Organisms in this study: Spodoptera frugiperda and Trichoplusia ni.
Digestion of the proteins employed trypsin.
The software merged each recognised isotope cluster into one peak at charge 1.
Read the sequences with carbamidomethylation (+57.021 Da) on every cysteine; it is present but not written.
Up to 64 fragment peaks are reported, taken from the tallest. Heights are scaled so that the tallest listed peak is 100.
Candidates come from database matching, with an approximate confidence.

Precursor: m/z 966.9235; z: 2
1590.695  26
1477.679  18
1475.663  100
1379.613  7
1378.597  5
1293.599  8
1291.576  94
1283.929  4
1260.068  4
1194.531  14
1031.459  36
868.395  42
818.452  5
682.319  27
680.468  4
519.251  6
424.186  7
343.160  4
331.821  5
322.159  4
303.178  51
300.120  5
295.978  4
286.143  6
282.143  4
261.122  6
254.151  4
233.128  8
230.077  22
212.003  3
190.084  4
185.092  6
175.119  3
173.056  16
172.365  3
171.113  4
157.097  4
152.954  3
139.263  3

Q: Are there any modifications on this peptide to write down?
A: Reportable modification: yes; carbamylation on the N-terminus.

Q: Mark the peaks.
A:
internal-PS-28 157.097
internal-GI 171.113
b1 173.056
y1 175.119
internal-PS 185.092
b2 230.077
internal-PY-28 233.128
internal-PY 261.122
internal-PSP 282.143
internal-GID 286.143
internal-DPS 300.120
y2 303.178
b3 343.160
internal-PYY 424.186
y4 519.251
y5 682.319
y6 868.395
y7 1031.459
y8 1194.531
y9 1291.576
y10 1378.597
y11 1475.663
y12 1590.695

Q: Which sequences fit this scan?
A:
1) (+43.01)-EGIDPSPYYWYTDQR	fairly confident

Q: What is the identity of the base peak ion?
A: m/z 1475.663: y11, the last 11 residues (PSPYYWYTDQR), charge 1+.

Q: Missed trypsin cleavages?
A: No missed cleavages.